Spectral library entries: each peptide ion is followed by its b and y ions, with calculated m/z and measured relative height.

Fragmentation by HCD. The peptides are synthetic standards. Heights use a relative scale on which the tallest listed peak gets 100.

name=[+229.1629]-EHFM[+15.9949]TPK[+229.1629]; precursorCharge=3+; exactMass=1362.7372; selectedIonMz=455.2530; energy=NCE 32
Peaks
m/z 237.17 (26) <y2++>
m/z 248.64 (12) <b2++>
m/z 287.69 (3) <y3++>
m/z 322.17 (37) <b3++>
m/z 359.21 (13) <b1>
m/z 376.28 (28) <y1>
m/z 395.69 (43) <b4++>
m/z 446.22 (5) <b5++>
m/z 473.33 (100) <y2>
m/z 496.27 (71) <b2>
m/z 574.38 (19) <y3>
m/z 643.34 (13) <b3>
m/z 721.41 (4) <y4>
m/z 790.38 (1) <b4>
m/z 891.42 (1) <b5>

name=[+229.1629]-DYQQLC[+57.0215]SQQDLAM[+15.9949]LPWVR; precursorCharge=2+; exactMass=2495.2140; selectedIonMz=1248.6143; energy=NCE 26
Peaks
m/z 175.12 (39) <y1>
m/z 274.19 (10) <y2>
m/z 345.20 (47) <b1>
m/z 460.27 (7) <y3>
m/z 508.26 (15) <b2>
m/z 557.32 (100) <y4>
m/z 636.32 (34) <b3>
m/z 670.40 (34) <y5>
m/z 764.38 (31) <b4>
m/z 817.44 (14) <y6>
m/z 877.46 (54) <b5>
m/z 888.48 (22) <y7>
m/z 1001.56 (65) <y8>
m/z 1037.49 (25) <b6>
m/z 1116.59 (10) <y9>
m/z 1124.52 (12) <b7>
m/z 1244.65 (8) <y10>
m/z 1252.58 (8) <b8>
m/z 1495.67 (29) <b10>
m/z 1619.77 (10) <y13>

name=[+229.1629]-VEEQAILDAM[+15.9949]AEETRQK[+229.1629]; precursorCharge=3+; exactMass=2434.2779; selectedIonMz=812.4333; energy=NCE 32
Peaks
m/z 329.24 (34) <b1>
m/z 330.72 (13) <y3++>
m/z 376.28 (34) <y1>
m/z 381.25 (30) <y4++>
m/z 445.77 (13) <y5++>
m/z 458.28 (33) <b2>
m/z 504.33 (25) <y2>
m/z 510.29 (5) <y6++>
m/z 545.81 (14) <y7++>
m/z 587.32 (47) <b3>
m/z 654.84 (6) <y9++>
m/z 660.44 (3) <y3>
m/z 715.38 (61) <b4>
m/z 761.48 (14) <y4>
m/z 786.42 (100) <b5>
m/z 890.53 (8) <y5>
m/z 899.50 (49) <b6>
m/z 989.51 (2) <y15++>
m/z 1012.59 (16) <b7>
m/z 1019.57 (9) <y6>
m/z 1090.61 (20) <y7>
m/z 1127.61 (37) <b8>
m/z 1198.65 (9) <b9>
m/z 1423.70 (2) <y10>

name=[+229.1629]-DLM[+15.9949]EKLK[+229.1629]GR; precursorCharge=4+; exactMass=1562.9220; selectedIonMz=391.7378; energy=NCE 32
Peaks
m/z 175.12 (10) <y1>
m/z 232.14 (5) <y2>
m/z 277.53 (5) <y5+++>
m/z 295.20 (24) <y3++>
m/z 345.20 (57) <b1>
m/z 351.74 (100) <y4++>
m/z 369.56 (3) <y7+++>
m/z 407.25 (10) <y8+++>
m/z 415.79 (55) <y5++>
m/z 458.28 (55) <b2>
m/z 480.31 (59) <y6++>
m/z 605.32 (9) <b3>
m/z 734.36 (4) <b4>

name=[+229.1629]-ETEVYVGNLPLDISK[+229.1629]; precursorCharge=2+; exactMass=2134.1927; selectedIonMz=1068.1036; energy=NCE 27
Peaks
m/z 359.21 (32) <b1>
m/z 376.28 (33) <y1>
m/z 460.26 (16) <b2>
m/z 463.31 (54) <y2>
m/z 576.39 (100) <y3>
m/z 589.30 (51) <b3>
m/z 688.37 (67) <b4>
m/z 691.42 (17) <y4>
m/z 804.50 (2) <y5>
m/z 851.43 (48) <b5>
m/z 901.56 (78) <y6>
m/z 950.50 (54) <b6>
m/z 1007.52 (9) <b7>
m/z 1014.64 (12) <y7>
m/z 1121.57 (16) <b8>
m/z 1128.68 (7) <y8>
m/z 1185.70 (33) <y9>
m/z 1234.65 (26) <b9>
m/z 1284.77 (11) <y10>
m/z 1444.79 (1) <b11>
m/z 1447.84 (8) <y11>
m/z 1546.90 (2) <y12>
m/z 1559.82 (4) <b12>

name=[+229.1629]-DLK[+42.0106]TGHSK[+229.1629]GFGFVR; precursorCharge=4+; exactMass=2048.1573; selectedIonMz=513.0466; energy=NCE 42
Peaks
m/z 175.12 (41) <y1>
m/z 274.19 (4) <y2>
m/z 314.70 (2) <b3++>
m/z 345.20 (52) <b1>
m/z 365.22 (5) <b4++>
m/z 393.73 (3) <b5++>
m/z 421.91 (8) <y9+++>
m/z 456.61 (2) <b8+++>
m/z 458.28 (33) <b2>
m/z 462.26 (7) <b6++>
m/z 475.61 (7) <b9+++>
m/z 478.28 (14) <y4>
m/z 505.78 (5) <b7++>
m/z 520.32 (26) <y7++>
m/z 524.64 (5) <b10+++>
m/z 531.30 (3) <y12+++>
m/z 543.64 (11) <b11+++>
m/z 563.83 (100) <y8++>
m/z 625.35 (9) <y5>
m/z 625.69 (3) <b13+++>
m/z 628.39 (39) <b3>
m/z 632.36 (27) <y9++>
m/z 660.87 (22) <y10++>
m/z 682.37 (24) <y6>
m/z 711.40 (22) <y11++>
m/z 729.43 (16) <b4>
m/z 786.46 (30) <b5>
m/z 796.45 (2) <y12++>

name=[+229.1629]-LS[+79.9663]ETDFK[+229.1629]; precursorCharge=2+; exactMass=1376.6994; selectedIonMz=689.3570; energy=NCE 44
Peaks
m/z 343.25 (67) <b1>
m/z 376.28 (68) <y1>
m/z 523.34 (100) <y2>
m/z 638.37 (15) <y3>
m/z 739.42 (18) <y4>
m/z 868.46 (6) <y5>

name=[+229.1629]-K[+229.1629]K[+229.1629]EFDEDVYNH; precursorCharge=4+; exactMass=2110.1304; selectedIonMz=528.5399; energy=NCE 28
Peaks
m/z 156.08 (91) <y1>
m/z 270.12 (14) <y2>
m/z 294.22 (2) <b1++>
m/z 315.57 (1) <b2+++>
m/z 358.58 (9) <b3+++>
m/z 407.60 (2) <b4+++>
m/z 433.18 (3) <y3>
m/z 445.95 (47) <b5+++>
m/z 488.96 (7) <b6+++>
m/z 527.30 (100) <b7+++>
m/z 532.25 (5) <y4>
m/z 537.37 (1) <b3++>
m/z 560.33 (55) <b8+++>
m/z 614.68 (32) <b9+++>
m/z 652.69 (63) <b10+++>
m/z 668.42 (2) <b5++>
m/z 776.32 (3) <y6>
m/z 790.45 (18) <b7++>
m/z 839.98 (20) <b8++>
m/z 921.52 (9) <b9++>

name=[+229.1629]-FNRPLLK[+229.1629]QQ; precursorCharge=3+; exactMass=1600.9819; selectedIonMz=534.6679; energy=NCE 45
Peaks
m/z 147.08 (2) <y1>
m/z 275.14 (5) <y2>
m/z 324.19 (20) <b3++>
m/z 372.72 (5) <b4++>
m/z 377.24 (100) <b1>
m/z 429.26 (8) <b5++>
m/z 485.81 (8) <b6++>
m/z 491.28 (62) <b2>
m/z 556.36 (3) <y7++>
m/z 632.39 (52) <y3>
m/z 647.38 (12) <b3>
m/z 664.43 (3) <b7++>
m/z 744.44 (3) <b4>
m/z 745.48 (37) <y4>
m/z 857.52 (8) <b5>
m/z 858.56 (13) <y5>
m/z 955.61 (47) <y6>
m/z 970.60 (28) <b6>

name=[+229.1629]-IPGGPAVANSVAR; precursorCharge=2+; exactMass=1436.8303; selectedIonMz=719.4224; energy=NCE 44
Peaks
m/z 175.12 (73) <y1>
m/z 246.16 (16) <y2>
m/z 343.25 (84) <b1>
m/z 345.22 (11) <y3>
m/z 432.26 (18) <y4>
m/z 440.31 (2) <b2>
m/z 471.26 (1) <y10++>
m/z 497.33 (5) <b3>
m/z 546.30 (13) <y5>
m/z 554.35 (39) <b4>
m/z 617.34 (26) <y6>
m/z 716.40 (13) <y7>
m/z 722.44 (35) <b6>
m/z 787.44 (12) <y8>
m/z 821.51 (8) <b7>
m/z 884.49 (12) <y9>
m/z 892.55 (3) <b8>
m/z 941.52 (11) <y10>
m/z 998.54 (23) <y11>
m/z 1006.59 (2) <b9>
m/z 1093.62 (1) <b10>
m/z 1095.59 (100) <y12>

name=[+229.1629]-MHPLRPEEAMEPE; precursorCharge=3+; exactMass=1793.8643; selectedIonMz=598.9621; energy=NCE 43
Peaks
m/z 148.06 (8) <y1>
m/z 245.11 (100) <y2>
m/z 361.21 (23) <b1>
m/z 432.76 (6) <b5++>
m/z 498.27 (23) <b2>
m/z 545.81 (8) <b7++>
m/z 610.33 (33) <b8++>
m/z 645.84 (19) <b9++>
m/z 708.41 (4) <b4>
m/z 711.37 (7) <b10++>
m/z 775.89 (2) <b11++>
m/z 1219.65 (2) <b8>
m/z 1290.68 (2) <b9>

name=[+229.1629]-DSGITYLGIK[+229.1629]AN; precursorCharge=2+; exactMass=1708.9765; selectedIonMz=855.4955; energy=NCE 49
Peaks
m/z 345.20 (83) <b1>
m/z 432.23 (43) <b2>
m/z 489.25 (100) <b3>
m/z 561.36 (6) <y3>
m/z 602.33 (46) <b4>
m/z 674.44 (1) <y4>
m/z 703.38 (33) <b5>
m/z 731.46 (3) <y5>
m/z 866.45 (12) <b6>
m/z 979.53 (5) <b7>
m/z 1036.55 (4) <b8>

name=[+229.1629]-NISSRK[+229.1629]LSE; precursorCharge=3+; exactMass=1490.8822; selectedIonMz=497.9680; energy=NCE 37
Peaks
m/z 148.06 (31) <y1>
m/z 235.09 (48) <y2>
m/z 344.21 (77) <b1>
m/z 394.23 (17) <b5++>
m/z 431.27 (8) <y5++>
m/z 457.30 (100) <b2>
m/z 474.79 (10) <y6++>
m/z 518.30 (23) <y7++>
m/z 574.85 (54) <y8++>
m/z 631.36 (29) <b4>
m/z 705.43 (50) <y4>
m/z 787.46 (25) <b5>

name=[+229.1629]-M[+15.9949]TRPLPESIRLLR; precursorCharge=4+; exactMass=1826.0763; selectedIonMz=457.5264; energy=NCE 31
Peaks
m/z 175.12 (25) <y1>
m/z 201.15 (1) <y3++>
m/z 279.20 (2) <y4++>
m/z 288.20 (8) <y2>
m/z 317.68 (21) <b3++>
m/z 328.54 (4) <y8+++>
m/z 335.74 (3) <y5++>
m/z 377.21 (8) <b1>
m/z 379.26 (79) <y6++>
m/z 398.58 (5) <y10+++>
m/z 401.29 (18) <y3>
m/z 422.75 (28) <b5++>
m/z 443.78 (4) <y7++>
m/z 450.62 (58) <y11+++>
m/z 476.27 (10) <b10+++>
m/z 478.25 (4) <b2>
m/z 484.30 (28) <y12+++>
m/z 492.30 (92) <y8++>
m/z 513.97 (5) <b11+++>
m/z 535.80 (39) <b7++>
m/z 548.85 (8) <y9++>
m/z 551.66 (11) <b12+++>
m/z 579.31 (24) <b8++>
m/z 597.37 (100) <y10++>
m/z 635.85 (3) <b9++>
m/z 983.60 (2) <y8>